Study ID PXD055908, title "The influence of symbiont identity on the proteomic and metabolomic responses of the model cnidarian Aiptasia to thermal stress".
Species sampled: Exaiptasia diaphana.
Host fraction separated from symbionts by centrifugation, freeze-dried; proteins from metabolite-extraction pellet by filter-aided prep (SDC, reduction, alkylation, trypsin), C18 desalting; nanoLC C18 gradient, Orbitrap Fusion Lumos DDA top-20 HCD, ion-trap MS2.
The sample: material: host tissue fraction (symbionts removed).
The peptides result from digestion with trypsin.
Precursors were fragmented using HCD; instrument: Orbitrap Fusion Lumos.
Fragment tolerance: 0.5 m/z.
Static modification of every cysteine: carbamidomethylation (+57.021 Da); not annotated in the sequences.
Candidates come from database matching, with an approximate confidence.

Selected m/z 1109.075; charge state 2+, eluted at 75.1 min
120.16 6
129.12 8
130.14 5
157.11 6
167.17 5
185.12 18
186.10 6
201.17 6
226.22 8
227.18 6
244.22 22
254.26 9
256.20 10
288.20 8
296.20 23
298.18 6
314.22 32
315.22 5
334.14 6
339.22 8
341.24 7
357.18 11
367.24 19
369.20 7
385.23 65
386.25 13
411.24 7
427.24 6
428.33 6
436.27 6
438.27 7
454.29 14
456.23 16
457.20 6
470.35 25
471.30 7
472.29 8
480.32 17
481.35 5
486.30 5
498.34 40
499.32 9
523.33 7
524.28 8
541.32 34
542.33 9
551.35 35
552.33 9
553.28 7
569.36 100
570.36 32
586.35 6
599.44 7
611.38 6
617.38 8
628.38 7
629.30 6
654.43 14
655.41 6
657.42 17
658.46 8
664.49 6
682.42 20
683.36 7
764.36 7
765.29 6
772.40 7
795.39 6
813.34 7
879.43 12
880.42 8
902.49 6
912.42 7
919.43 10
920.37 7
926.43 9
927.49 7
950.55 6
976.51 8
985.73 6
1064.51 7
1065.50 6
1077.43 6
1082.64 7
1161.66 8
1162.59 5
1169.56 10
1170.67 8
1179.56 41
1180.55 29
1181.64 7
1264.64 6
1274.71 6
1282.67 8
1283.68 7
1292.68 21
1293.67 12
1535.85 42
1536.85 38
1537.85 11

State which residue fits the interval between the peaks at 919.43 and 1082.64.
The gap amounts to 163.21; the matching residue is tyrosine (Y) at residue mass 163.06.

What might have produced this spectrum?
PSEALAIPGVISYFDANDIPK
Estimated probability: 0.98

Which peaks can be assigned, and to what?
244.22	y2
472.29	y4
586.35	y5
657.42	y6
772.40	y7
919.43	y8
1082.64	y9
1169.56	y10
1282.67	y11
1535.85	y14
185.12	b2
314.22	b3
385.23	b4
498.34	b5
569.36	b6
682.42	b7
129.12	y1-H2O
226.22	y2-H2O
339.22	y3-H2O
454.29	y4-H2O
902.49	y8-NH3
1064.51	y9-H2O
1264.64	y11-H2O
167.17	b2-H2O
296.20	b3-H2O
367.24	b4-H2O
480.32	b5-H2O
551.35	b6-H2O
664.49	b7-H2O
157.11	a2
470.35	a5
541.32	a6
654.43	a7
357.18	a4 or y3
120.16	imm F
386.25	b4 13C
481.35	b5-H2O 13C
499.32	b5 13C
552.33	b6-H2O 13C
570.36	b6 13C
658.46	y6 13C
683.36	b7 13C
920.37	y8 13C
1170.67	y10 13C
1283.68	y11 13C
1536.85	y14 13C

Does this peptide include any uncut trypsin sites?
It has none.

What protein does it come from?
FAD-binding PCMH-type domain-containing protein (A0A913X1S1), residues 602 to 622; the same sequence is also encoded elsewhere (other genes: 1).